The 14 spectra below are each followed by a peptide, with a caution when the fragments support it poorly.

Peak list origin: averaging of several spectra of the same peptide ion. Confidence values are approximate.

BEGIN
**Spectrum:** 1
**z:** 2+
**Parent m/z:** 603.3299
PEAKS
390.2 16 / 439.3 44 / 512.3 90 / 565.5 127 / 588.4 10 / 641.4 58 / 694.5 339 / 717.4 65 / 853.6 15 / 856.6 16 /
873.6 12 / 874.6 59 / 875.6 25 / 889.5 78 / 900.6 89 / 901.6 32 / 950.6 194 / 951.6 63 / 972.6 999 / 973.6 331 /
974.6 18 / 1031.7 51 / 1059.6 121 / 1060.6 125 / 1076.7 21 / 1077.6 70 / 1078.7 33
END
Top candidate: VRPLVEYDSK - 99%
Identified fragments: 512.3 is y4 | 641.4 is y5 | 950.6 is y8 | 565.5 is b5 | 694.5 is b6 | 972.6 is b8 | 1059.6 is b9 | 1031.7 is a9 | 951.6 is y8 13C | 973.6 is b8 13C

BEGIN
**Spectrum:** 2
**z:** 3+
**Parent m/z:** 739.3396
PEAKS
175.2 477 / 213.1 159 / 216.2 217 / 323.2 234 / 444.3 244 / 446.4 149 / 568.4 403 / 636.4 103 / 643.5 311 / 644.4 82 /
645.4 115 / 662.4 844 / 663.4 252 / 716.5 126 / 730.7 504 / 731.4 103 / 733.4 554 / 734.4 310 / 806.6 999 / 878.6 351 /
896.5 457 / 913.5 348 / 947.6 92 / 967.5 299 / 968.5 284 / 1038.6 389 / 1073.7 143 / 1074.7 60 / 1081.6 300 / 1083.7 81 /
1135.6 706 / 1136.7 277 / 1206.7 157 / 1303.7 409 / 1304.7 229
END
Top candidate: YYDPNPYPAPAAYANTGGGTR - 90%
Identified fragments: 175.2 is y1 | 662.4 is y7 | 733.4 is y8 | 896.5 is y9 | 967.5 is y10 | 1038.6 is y11 | 1135.6 is y12 | 568.4 is y12^2+ | 1206.7 is y13 | 1303.7 is y14 | 913.5 is b7 | 1081.6 is b9 | 645.4 is y7-NH3 | 716.5 is y8-NH3 | 636.4 is b5-NH3 | 663.4 is y7 13C | 734.4 is y8 13C | 1136.7 is y12 13C | 1304.7 is y14 13C

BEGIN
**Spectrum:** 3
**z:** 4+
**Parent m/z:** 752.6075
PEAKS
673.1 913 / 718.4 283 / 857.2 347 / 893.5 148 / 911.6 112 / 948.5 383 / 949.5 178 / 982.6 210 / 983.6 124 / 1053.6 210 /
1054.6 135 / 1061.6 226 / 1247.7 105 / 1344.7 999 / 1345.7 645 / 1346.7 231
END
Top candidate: WVATHASASAAAGGGPAAEPWLTEHGDFSR - 90%
Identified fragments: 718.4 is y6 | 948.5 is y8 | 1061.6 is y9 | 1247.7 is y10 | 1344.7 is y11 | 673.1 is y11^2+ | 857.2 is y15^2+ | 911.6 is b9 | 982.6 is b10 | 1053.6 is b11 | 893.5 is b9-H2O | 949.5 is y8 13C | 983.6 is b10 13C | 1054.6 is b11 13C | 1345.7 is y11 13C

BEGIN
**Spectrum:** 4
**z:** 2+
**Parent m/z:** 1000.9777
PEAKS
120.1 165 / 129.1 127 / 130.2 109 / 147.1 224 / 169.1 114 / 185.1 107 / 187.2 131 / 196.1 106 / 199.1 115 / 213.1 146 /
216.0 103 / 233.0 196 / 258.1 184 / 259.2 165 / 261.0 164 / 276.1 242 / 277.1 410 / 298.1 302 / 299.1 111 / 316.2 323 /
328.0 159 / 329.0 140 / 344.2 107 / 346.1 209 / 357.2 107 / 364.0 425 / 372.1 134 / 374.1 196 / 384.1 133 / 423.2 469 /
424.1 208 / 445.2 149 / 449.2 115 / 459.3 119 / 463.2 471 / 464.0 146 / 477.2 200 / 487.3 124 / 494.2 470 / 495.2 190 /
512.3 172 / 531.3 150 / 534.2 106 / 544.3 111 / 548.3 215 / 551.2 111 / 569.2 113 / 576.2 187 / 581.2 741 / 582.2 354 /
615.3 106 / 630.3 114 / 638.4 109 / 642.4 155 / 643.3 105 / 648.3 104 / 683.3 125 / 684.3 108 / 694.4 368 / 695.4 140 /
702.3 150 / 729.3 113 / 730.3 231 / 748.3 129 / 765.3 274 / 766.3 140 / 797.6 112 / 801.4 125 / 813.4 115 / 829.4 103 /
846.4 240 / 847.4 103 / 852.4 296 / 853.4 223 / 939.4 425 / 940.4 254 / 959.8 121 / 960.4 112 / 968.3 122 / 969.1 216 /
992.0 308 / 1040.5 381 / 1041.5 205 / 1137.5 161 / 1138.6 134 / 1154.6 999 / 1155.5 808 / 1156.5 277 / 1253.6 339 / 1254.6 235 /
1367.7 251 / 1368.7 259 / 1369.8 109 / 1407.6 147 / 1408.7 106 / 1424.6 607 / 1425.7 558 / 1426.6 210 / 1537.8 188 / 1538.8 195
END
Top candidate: VSEM(+15.99)LGNVN(+0.98)TSSALSAFEK - 70%; or VSEM(+15.99)LGN(+0.98)VNTSSALSAFEK - 30%
These differ only in where the modification sits.
Identified fragments, assuming the first: 147.1 is y1 | 276.1 is y2 | 423.2 is y3 | 494.2 is y4 | 581.2 is y5 | 694.4 is y6 | 765.3 is y7 | 852.4 is y8 | 939.4 is y9 | 1040.5 is y10 | 1155.5 is y11 | 1254.6 is y12 | 1368.7 is y13 | 1538.8 is y15 | 187.2 is b2 | 316.2 is b3 | 463.2 is b4 | 576.2 is b5 | 846.4 is b8 | 129.1 is y1-H2O | 258.1 is y2-H2O | 477.2 is y4-NH3 | 1137.5 is y11-H2O | 1407.6 is y14-H2O | 169.1 is b2-H2O | 298.1 is b3-H2O | 445.2 is b4-H2O | 615.3 is b6-H2O | 729.3 is b7-H2O | 730.3 is b7-NH3 | 829.4 is b8-NH3 | 548.3 is a5 | 992.0 is parent-H2O^2+ | 120.1 is Imm-F | 464.0 is b4 13C | 495.2 is y4 13C | 582.2 is y5 13C | 695.4 is y6 13C | 766.3 is y7 13C | 847.4 is b8 13C | 940.4 is y9 13C | 1041.5 is y10 13C | 1138.6 is y11-H2O 13C | 1156.5 is y11 13C | 1369.8 is y13 13C

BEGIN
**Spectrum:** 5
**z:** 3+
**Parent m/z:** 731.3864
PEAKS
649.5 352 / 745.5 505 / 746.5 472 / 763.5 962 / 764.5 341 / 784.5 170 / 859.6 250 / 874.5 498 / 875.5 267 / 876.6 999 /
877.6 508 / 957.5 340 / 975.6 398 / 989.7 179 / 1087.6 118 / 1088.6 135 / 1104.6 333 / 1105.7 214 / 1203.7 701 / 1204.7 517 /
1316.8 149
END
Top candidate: YGAKPDIETLDILNTTATQK - 90%
Identified fragments: 649.5 is y6 | 763.5 is y7 | 876.6 is y8 | 989.7 is y9 | 1104.6 is y10 | 745.5 is b7 | 874.5 is b8 | 975.6 is b9 | 1088.6 is b10 | 1203.7 is b11 | 1316.8 is b12 | 859.6 is y8-NH3 | 1087.6 is y10-NH3 | 957.5 is b9-H2O | 764.5 is y7 13C | 875.5 is b8 13C | 877.6 is y8 13C | 1105.7 is y10 13C | 1204.7 is b11 13C

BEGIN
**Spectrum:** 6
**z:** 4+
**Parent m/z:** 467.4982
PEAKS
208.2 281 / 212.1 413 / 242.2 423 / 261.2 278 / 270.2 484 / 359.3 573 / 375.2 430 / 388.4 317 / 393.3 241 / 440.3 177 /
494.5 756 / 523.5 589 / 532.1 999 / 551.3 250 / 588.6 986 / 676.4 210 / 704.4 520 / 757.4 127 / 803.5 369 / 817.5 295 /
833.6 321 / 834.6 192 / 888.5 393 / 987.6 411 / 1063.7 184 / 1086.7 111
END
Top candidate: YAGTEVALNDHSHLVLK - 90%
Identified fragments: 359.3 is y3 | 833.6 is y7 | 532.1 is y9^2+ | 588.6 is y10^2+ | 393.3 is b4 | 242.2 is y2-H2O | 375.2 is b4-H2O | 834.6 is y7 13C

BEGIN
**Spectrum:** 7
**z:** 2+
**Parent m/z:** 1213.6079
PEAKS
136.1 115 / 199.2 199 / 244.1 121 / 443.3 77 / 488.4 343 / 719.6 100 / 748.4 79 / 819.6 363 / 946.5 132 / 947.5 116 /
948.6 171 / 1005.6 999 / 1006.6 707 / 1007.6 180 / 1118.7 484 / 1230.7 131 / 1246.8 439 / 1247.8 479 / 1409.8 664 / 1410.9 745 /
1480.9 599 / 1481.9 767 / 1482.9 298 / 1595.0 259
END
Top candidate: VVFDEDQLAYQIGETTEILSR - 90%
Identified fragments: 488.4 is y4 | 819.6 is y7 | 948.6 is y8 | 1005.6 is y9 | 1118.7 is y10 | 1246.8 is y11 | 1409.8 is y12 | 1480.9 is y13 | 199.2 is b2 | 946.5 is b8 | 244.1 is y2-H2O | 443.3 is b4-H2O | 136.1 is Imm-Y | 1006.6 is y9 13C

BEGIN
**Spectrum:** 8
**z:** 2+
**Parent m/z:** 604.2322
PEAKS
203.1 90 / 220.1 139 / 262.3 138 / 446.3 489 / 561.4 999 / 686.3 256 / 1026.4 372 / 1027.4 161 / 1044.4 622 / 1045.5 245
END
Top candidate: YEGDGYTDC(+57.02)K - 60%
Identified fragments: 686.3 is y5 | 1044.4 is y9 | 1045.5 is y9 13C

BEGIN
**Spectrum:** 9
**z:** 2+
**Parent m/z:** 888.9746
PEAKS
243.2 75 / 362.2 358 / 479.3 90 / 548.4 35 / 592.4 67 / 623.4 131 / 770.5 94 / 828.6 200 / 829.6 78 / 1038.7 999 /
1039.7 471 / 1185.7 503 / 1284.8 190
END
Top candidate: YSEIVFPILSPDPATK - 90%
Source protein: Cytochrome f (petA, P46617)
Identified fragments: 828.6 is y8 | 1038.7 is y10 | 1185.7 is y11 | 1284.8 is y12 | 592.4 is b5 | 362.2 is b3-H2O | 829.6 is y8 13C | 1039.7 is y10 13C

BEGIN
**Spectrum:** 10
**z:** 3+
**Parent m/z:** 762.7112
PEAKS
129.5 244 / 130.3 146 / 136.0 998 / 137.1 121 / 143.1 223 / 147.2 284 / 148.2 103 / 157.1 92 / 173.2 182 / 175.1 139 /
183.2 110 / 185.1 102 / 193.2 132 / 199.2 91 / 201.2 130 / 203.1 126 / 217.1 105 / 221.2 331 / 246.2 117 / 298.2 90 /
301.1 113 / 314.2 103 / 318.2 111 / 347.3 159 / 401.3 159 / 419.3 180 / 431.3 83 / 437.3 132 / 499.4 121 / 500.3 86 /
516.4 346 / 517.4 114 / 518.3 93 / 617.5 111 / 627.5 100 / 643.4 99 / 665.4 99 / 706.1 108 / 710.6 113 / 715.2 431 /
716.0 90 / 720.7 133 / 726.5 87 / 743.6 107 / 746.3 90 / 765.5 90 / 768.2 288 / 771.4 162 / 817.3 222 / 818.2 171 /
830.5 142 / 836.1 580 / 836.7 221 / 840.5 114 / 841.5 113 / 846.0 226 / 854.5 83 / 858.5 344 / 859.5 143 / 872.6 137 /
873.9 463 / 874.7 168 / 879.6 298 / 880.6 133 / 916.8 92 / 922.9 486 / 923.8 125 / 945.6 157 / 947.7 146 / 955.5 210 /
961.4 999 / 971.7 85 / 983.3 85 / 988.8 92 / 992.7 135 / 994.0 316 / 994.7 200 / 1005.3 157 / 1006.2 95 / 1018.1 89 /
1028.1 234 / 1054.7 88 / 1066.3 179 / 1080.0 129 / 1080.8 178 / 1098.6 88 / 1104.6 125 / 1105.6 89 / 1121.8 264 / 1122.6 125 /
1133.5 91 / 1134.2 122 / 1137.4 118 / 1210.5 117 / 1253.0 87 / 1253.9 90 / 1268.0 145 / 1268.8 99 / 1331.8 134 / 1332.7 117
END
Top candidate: YHAN(+0.98)GVTNPPIEIDFTPPFR - 95%
Identified fragments: 175.1 is y1 | 419.3 is y3 | 516.4 is y4 | 617.5 is y5 | 879.6 is y7 | 992.7 is y8 | 1121.8 is y9 | 1331.8 is y11 | 715.2 is y12^2+ | 301.1 is b2 | 643.4 is b6 | 858.5 is b8 | 955.5 is b9 | 983.3 is b18^2+ | 499.4 is y4-NH3 | 840.5 is b8-H2O | 830.5 is a8 | 517.4 is y4 13C | 859.5 is b8 13C | 880.6 is y7 13C | 1122.6 is y9 13C | 1332.7 is y11 13C

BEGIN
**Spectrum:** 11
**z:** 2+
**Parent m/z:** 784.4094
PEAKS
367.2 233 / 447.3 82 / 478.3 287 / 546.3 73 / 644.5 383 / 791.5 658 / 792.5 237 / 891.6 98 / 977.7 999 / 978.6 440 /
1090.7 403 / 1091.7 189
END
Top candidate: YDAQISVFGAQLQK - 90%
Identified fragments: 644.5 is y6 | 791.5 is y7 | 977.7 is y9 | 1090.7 is y10 | 478.3 is b4 | 792.5 is y7 13C | 978.6 is y9 13C | 1091.7 is y10 13C

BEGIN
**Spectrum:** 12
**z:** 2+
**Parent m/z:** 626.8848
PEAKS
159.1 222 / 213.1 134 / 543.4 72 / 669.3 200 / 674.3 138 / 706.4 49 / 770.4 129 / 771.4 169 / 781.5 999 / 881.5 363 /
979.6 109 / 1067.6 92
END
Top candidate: VSSVVIVPSLPR - 60%
Identified fragments: 781.5 is y7 | 979.6 is y9 | 159.1 is a2

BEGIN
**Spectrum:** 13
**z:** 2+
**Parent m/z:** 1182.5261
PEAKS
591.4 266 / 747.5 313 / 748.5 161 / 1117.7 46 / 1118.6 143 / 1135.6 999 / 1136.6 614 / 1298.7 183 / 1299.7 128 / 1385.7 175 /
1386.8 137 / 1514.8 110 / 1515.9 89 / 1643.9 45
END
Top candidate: YNGGLDTEESYPYQGVNGIC(+57.02)K - 90%
Source protein: Cysteine proteinase 2 (CCP2, Q10717)
Identified fragments: 591.4 is y5 | 747.5 is y7 | 1135.6 is y10 | 1298.7 is y11 | 1385.7 is y12 | 1514.8 is y13 | 1643.9 is y14 | 1117.7 is y10-H2O | 1118.6 is y10-NH3 | 748.5 is y7 13C | 1136.6 is y10 13C | 1299.7 is y11 13C | 1386.8 is y12 13C | 1515.9 is y13 13C

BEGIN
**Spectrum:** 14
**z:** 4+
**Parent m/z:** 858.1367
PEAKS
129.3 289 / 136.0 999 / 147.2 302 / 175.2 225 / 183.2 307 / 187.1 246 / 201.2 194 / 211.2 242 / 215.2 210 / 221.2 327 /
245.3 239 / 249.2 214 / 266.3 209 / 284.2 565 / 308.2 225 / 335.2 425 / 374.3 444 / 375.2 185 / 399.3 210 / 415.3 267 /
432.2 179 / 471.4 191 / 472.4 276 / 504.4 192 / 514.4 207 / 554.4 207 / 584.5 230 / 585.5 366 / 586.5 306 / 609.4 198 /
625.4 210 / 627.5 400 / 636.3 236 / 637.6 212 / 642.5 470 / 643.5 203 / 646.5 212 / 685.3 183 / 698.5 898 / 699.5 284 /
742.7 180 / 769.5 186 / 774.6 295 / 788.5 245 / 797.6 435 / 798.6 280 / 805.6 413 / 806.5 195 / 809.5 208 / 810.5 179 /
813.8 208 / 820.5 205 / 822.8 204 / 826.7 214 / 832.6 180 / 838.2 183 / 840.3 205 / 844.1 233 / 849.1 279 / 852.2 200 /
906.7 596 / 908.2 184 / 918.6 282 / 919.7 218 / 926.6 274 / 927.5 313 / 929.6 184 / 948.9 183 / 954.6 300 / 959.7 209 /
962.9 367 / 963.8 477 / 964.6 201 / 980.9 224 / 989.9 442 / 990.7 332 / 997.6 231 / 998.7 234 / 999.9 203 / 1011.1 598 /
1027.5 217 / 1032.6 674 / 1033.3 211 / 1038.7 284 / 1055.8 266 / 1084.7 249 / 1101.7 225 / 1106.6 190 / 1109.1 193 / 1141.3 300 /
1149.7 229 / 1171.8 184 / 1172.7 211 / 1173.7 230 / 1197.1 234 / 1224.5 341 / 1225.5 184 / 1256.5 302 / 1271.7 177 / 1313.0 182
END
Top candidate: YGNPPIYITEN(+0.98)GMGDVDHGDLPM(+15.99)EVALDDHK - 98%
Identified fragments: 147.2 is y1 | 284.2 is y2 | 399.3 is y3 | 514.4 is y4 | 627.5 is y5 | 698.5 is y6 | 797.6 is y7 | 926.6 is y8 | 989.9 is y18^2+ | 1055.8 is y19^2+ | 1256.5 is y23^2+ | 1032.6 is y28^3+ | 221.2 is b2 | 335.2 is b3 | 432.2 is b4 | 805.6 is b7 | 918.6 is b8 | 129.3 is y1-H2O | 266.3 is y2-H2O | 609.4 is y5-H2O | 415.3 is b4-NH3 | 625.4 is b6-NH3 | 788.5 is b7-NH3 | 642.5 is b6 or y11^2+ | 136.0 is Imm-Y | 699.5 is y6 13C | 798.6 is y7 13C | 806.5 is b7 13C

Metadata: Sample species: Zea mays. Fragmentation method: HCD. Fragments were measured at unit resolution, so match them within 0.5 m/z.